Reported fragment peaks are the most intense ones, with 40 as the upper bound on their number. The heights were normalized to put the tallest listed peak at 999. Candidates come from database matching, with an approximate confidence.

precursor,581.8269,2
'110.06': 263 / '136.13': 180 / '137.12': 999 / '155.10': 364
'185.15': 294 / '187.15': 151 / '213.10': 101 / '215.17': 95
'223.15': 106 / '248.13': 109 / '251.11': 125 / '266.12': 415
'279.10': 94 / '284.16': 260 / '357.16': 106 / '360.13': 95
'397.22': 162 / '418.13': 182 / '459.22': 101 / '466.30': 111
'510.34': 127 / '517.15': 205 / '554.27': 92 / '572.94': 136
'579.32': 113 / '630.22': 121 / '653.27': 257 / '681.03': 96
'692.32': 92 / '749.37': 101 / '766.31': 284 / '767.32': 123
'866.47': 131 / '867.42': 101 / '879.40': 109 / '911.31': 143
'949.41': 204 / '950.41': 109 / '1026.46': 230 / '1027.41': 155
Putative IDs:
#1 K(+8.01)C(+57.02)EQVLIEK(+8.01) - 99%
Theoretical neutral mass: 1161.6398 Da | Bond coverage: 7 of 8 | Source protein: Cullin-1 (CUL1, Q13616) | Protein positions: 290-298 | Precursor neutral mass: 1161.639 Da | Residues whose order the peaks leave open: E3-Q4
Labelled peaks: y1 = 155.10, y2 = 284.16, y3 = 397.22, y4 = 510.34, y7 = 866.47, y8 = 1026.46, b4 = 554.27, b5 = 653.27, b6 = 766.31, b7 = 879.40, y1-H2O = 137.12, y2-H2O = 266.12, b2-H2O = 279.10, b6-NH3 = 749.37, prec-H2O++ = 572.94, b6 M+1 = 767.32, y8 M+1 = 1027.41

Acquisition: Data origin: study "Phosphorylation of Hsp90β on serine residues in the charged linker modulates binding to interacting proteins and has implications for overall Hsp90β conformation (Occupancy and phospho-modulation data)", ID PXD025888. Biological source: Homo sapiens. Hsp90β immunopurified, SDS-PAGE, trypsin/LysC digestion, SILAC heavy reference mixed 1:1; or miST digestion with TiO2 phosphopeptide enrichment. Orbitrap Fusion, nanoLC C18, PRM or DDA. The instrument used was Orbitrap Fusion. The fragment scans are low resolution (about ±0.5 m/z).